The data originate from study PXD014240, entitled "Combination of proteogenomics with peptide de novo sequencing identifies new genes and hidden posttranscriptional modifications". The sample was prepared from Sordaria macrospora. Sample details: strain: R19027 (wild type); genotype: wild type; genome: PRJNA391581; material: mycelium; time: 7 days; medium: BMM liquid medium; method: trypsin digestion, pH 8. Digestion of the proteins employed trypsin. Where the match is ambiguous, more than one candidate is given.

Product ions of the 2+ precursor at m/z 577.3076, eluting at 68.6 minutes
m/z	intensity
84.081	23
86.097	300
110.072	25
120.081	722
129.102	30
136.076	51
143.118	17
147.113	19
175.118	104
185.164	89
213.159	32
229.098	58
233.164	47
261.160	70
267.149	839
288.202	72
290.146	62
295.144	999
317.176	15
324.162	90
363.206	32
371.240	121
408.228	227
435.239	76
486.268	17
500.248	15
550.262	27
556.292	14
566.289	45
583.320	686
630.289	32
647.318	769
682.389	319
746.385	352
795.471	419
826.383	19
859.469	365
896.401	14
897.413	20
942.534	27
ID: FFIVPDM(ox)LR [0.99]
Theoretical neutral mass: 1152.6002 Da
Matched intensity: 94%
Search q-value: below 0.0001
Residues whose order the peaks leave open: none
Fragment annotation: y1 +R 175.118; y2 +L 288.202; y3 +M(ox) 435.239; y4 +D 550.262; y5 +P 647.318; y5^2 324.162; y6 +V 746.385; y7 +I 859.469; b2 +FF 295.144; b3 +I 408.228; y3-CH4SO 371.240; y4-CH4SO 486.268; y5-CH4SO 583.320; y5-NH3 630.289; y6-CH4SO 682.389; y7-CH4SO 795.471; y8-CH4SO 942.534; a2 267.149; int. IV-CO 185.164; int. IV 213.159; int. FI-CO 233.164; int. FI 261.160; imm L/I 86.097; imm F 120.081